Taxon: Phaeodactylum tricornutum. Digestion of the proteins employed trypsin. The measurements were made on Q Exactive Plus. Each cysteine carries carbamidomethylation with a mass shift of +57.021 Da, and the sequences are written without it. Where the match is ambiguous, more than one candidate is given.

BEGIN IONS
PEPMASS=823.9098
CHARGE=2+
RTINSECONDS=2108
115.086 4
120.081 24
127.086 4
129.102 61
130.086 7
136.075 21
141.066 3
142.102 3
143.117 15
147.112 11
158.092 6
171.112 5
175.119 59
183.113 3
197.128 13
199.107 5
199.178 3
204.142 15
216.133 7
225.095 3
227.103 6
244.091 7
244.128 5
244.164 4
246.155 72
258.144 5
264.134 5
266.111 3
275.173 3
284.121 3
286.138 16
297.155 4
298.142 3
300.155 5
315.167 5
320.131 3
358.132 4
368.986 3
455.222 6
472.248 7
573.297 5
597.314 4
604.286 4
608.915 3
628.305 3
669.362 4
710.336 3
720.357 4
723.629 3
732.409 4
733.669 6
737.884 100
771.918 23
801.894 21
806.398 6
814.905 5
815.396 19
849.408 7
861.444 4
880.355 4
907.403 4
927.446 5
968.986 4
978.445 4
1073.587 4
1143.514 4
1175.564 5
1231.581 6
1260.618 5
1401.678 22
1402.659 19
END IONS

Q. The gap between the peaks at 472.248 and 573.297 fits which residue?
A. Subtraction gives 101.049, which matches the residue mass of threonine (T) (101.048).

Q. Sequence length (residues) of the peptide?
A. The peptide has 14 residues.

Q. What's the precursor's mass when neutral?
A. Neutral mass: 1645.805 Da; formula: (m/z − 1.00728) × 2.

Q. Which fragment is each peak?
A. 175.119 (y1+ +R), 246.155 (y2+ +A), 472.248 (y4+ +PE), 573.297 (y5+ +T), 720.357 (y6+ +F), 849.408 (y7+ +E), 978.445 (y8+ +E), 737.884 (y12++), 286.138 (b3+ +GDI), 669.362 (b6+ +INR), 927.446 (b8+ +EE), 1175.564 (b10+ +FT), 1401.678 (b12+ +PE), 158.092 (y1-NH3+), 455.222 (y4-NH3+), 1231.581 (y10-NH3+), 628.305 (b11-NH3++), 258.144 (a3+), 814.905 (p-H2O++), 815.396 (p-NH3++), 171.112 (internal-TP-CO), 199.107 (internal-TP), 227.103 (internal-PE), 120.081 (imm. F)

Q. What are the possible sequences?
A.
* GDIINREEFTPEAR | 99%

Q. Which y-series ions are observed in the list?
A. y1, y2, y4, y5, y6, y7, y8 and y12.

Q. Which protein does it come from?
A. Phospho-2-dehydro-3-deoxyheptonate aldolase (AroA, B7FRJ9), residues 180 to 193.

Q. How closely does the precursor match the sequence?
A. Calculated m/z 823.9103 implies an error of -0.6 ppm.

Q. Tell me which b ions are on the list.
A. b3, b6, b8, b10 and b12.